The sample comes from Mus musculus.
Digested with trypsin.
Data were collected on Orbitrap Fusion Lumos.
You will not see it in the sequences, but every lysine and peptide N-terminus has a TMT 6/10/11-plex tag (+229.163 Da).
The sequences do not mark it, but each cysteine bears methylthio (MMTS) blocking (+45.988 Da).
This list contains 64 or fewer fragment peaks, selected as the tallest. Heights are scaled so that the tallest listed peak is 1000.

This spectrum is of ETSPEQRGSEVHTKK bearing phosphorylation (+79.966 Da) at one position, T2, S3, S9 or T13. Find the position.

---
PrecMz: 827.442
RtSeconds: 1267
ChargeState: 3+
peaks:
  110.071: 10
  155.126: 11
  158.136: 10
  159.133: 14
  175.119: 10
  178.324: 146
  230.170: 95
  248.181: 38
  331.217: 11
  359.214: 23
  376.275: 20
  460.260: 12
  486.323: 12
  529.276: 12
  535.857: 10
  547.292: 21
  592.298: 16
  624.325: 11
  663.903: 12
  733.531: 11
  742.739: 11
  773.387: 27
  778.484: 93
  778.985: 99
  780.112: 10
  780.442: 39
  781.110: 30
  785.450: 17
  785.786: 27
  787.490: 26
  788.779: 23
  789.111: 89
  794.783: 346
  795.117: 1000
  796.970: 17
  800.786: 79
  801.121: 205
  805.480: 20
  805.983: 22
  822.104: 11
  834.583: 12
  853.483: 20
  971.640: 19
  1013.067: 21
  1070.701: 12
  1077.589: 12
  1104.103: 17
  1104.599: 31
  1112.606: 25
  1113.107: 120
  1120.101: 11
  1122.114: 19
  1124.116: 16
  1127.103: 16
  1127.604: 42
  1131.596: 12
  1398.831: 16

With the modification on S9 there is a fit to y3 at 834.583, y4 at 971.640 and y5 at 1070.701; with it on T13 there is not. Ion evidence (b3 at 547.292 and b5 at 773.387) fits S9, not S3. Compatible with b2 at 460.260, b3 at 547.292 and b5 at 773.387: S9. Not compatible: T2. site: S9 | peptide: ETSPEQRGS(ph)EVHTKK.

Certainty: 99%
Peak annotations: 794.78 prec-H3PO4 3+; 230.17 cleaved tag; 773.39 b5; 359.21 b1; 805.98 y10-H3PO4 2+ M+1; 547.29 b3; 376.28 y1; 805.48 y10-H3PO4 2+; 971.64 y4; 592.30 b9-H3PO4 2+; 1070.70 y5; 834.58 y3; 460.26 b2; 486.32 y4 2+; 529.28 b7 2+; 733.53 y2; 331.22 a1; 535.86 y5 2+; 110.07 imm(H)